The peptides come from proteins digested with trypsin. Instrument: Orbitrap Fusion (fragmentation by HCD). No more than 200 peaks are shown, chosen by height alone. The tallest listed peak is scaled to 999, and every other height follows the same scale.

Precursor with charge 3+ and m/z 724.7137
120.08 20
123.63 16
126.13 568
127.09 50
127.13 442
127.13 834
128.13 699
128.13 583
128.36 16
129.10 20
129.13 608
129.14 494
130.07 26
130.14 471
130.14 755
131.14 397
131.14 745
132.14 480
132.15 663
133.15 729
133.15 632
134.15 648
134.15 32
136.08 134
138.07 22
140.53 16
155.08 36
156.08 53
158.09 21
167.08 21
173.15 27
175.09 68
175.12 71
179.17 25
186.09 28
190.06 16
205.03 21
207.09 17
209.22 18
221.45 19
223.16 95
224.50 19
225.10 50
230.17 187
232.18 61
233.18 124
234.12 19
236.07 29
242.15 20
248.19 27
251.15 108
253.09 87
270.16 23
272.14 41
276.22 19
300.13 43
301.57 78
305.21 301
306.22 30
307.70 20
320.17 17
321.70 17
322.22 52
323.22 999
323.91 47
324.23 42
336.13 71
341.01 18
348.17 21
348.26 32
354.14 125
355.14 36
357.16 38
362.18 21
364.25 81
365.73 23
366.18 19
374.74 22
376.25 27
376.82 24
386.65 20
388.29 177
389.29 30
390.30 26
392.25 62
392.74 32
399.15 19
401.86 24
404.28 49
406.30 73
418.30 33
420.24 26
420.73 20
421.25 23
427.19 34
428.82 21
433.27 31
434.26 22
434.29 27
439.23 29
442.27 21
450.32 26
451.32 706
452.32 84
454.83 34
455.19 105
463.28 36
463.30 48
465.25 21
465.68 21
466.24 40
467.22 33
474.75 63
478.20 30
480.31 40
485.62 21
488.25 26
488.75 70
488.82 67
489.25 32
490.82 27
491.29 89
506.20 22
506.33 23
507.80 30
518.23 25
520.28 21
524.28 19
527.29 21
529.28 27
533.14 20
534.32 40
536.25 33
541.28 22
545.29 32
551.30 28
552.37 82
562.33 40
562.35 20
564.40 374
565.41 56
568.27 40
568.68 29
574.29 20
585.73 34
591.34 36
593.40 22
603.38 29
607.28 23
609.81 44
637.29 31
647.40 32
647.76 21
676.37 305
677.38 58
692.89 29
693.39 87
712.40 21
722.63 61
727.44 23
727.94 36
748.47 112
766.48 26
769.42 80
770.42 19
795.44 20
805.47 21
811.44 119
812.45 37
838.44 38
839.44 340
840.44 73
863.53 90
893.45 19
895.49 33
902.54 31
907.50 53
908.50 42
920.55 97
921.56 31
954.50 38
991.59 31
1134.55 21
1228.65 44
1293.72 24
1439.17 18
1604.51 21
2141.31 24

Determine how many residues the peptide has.
13 amino acid residues.

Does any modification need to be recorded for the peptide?
Yes, the peptide carries a TMTpro tag on the N-terminus, carbamidomethylation on C11 and a TMTpro tag on K13.

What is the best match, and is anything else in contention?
{"[+304.2071]-WANYHLENAGC[+57.0215]TK[+304.2071]": 0.99}

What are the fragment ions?
127.13 -> reporter ion, 130.14 -> reporter ion, 131.14 -> reporter ion, 133.15 -> reporter ion, 451.32 -> y1, 128.13 -> reporter ion, 132.15 -> reporter ion, 134.15 -> reporter ion, 133.15 -> reporter ion, 129.13 -> reporter ion, 128.13 -> reporter ion, 126.13 -> reporter ion, 129.14 -> reporter ion, 132.14 -> reporter ion, 130.14 -> reporter ion, 127.13 -> reporter ion, 131.14 -> reporter ion, 839.44 -> b4, 676.37 -> b3, 305.21 -> cleaved tag, 136.08 -> immonium Y, 811.44 -> a4, 491.29 -> b1, 452.32 -> y1 isotope, 552.37 -> y2, 769.42 -> y4, 840.44 -> b4 isotope, 488.75 -> b5(2+), 677.38 -> b3 isotope, 463.30 -> a1, 609.81 -> b7(2+), 562.33 -> b2, 954.50 -> y6, 812.45 -> a4 isotope, 134.15 -> reporter ion, 545.29 -> b6(2+), 489.25 -> b5(2+) isotope, 306.22 -> cleaved tag isotope, 434.29 -> y1-NH3, 712.40 -> y3, 420.73 -> y5(2+), 770.42 -> y4 isotope

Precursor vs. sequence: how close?
With a calculated m/z of 724.7099, the error comes to +5.2 ppm.